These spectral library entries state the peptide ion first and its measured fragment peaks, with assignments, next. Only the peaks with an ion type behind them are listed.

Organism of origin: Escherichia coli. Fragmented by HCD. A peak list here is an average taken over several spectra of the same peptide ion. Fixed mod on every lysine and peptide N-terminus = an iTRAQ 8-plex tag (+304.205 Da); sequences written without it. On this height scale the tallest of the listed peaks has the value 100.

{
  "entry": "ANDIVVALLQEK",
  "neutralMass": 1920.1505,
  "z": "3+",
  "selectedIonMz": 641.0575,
  "mass": [101.072, 171.114, 242.151, 305.211, 345.709, 376.249, 451.318, 562.352, 580.362, 605.321, 690.409, 691.396, 708.421, 718.406, 817.475, 821.507, 916.544, 987.582, 1100.666],
  "ab": [11, 9, 9, 18, 21, 15, 62, 10, 38, 82, 13, 27, 25, 84, 100, 19, 28, 45, 9],
  "ann": ["imm Q", "VA internal", "LQ internal", "intact tag", "y3-H2O++", "b1", "y1", "y2-H2O", "y2", "b3", "y3-H2O", "y3-NH3", "y3", "b4", "b5", "y4", "b6", "b7", "b8"]
}
Probability correct: 0.99

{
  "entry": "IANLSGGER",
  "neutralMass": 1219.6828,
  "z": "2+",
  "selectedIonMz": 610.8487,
  "mass": [158.093, 175.120, 305.211, 390.300, 418.295, 489.333, 505.239, 603.377, 732.364, 803.402],
  "ab": [16, 75, 37, 18, 65, 17, 23, 21, 28, 100],
  "ann": ["y1-NH3", "y1", "intact tag", "a1", "b1", "b2", "y5", "b3", "y7", "y8"]
}
Probability correct: 0.99

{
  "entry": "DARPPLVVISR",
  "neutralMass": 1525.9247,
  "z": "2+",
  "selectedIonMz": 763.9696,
  "mass": [158.094, 175.120, 228.147, 245.126, 305.212, 420.240, 527.325, 554.358, 576.860, 630.356, 647.381, 754.968, 755.466, 880.570, 1090.692],
  "ab": [13, 75, 13, 14, 12, 52, 15, 100, 19, 10, 16, 15, 55, 62, 9],
  "ann": ["y1-NH3", "y1", "AR internal", "y2-NH3", "intact tag", "b1", "b7++", "y10++", "b8++", "b3-NH3", "b3", "prec-H2O++", "prec-NH3++", "y8", "y10-NH3"]
}
Probability correct: 0.99

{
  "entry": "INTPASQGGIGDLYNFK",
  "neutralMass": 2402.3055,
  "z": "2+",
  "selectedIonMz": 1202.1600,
  "mass": [305.211, 390.299, 418.297, 451.317, 598.389, 605.395, 615.375, 633.388, 712.440, 801.480, 875.489, 888.502, 988.582, 1016.557, 1130.597, 1160.611, 1770.907],
  "ab": [47, 19, 100, 69, 27, 19, 18, 58, 24, 19, 18, 15, 22, 16, 15, 15, 17],
  "ann": ["intact tag", "a1", "b1", "y1", "y2", "a3", "b3-H2O", "b3", "y3", "b5", "y4", "b6", "y5", "b7", "b9", "y7", "y14"]
}
Probability correct: 0.99

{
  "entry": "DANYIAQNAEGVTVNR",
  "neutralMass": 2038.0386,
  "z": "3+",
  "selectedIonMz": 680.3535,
  "mass": [101.072, 136.076, 158.093, 175.120, 186.088, 200.104, 243.110, 272.137, 289.163, 305.211, 314.148, 388.233, 420.239, 489.281, 491.277, 605.320, 645.372, 740.389, 768.384, 774.415, 845.452, 881.468, 952.507, 959.496, 1070.530, 1087.555, 1141.571, 1158.593],
  "ab": [12, 100, 9, 23, 8, 12, 6, 12, 8, 7, 7, 6, 25, 20, 13, 86, 38, 21, 71, 26, 16, 22, 13, 17, 6, 7, 6, 13],
  "ann": ["imm Q", "imm Y", "y1-NH3", "y1", "AN internal", "AQ internal", "QN internal", "y2-NH3", "y2", "intact tag", "AQN internal", "y3", "b1", "y4", "b2", "b3", "y6", "a4", "b4", "y7", "y8", "b5", "b6", "y9", "y10-NH3", "y10", "y11-NH3", "y11"]
}
Probability correct: 0.99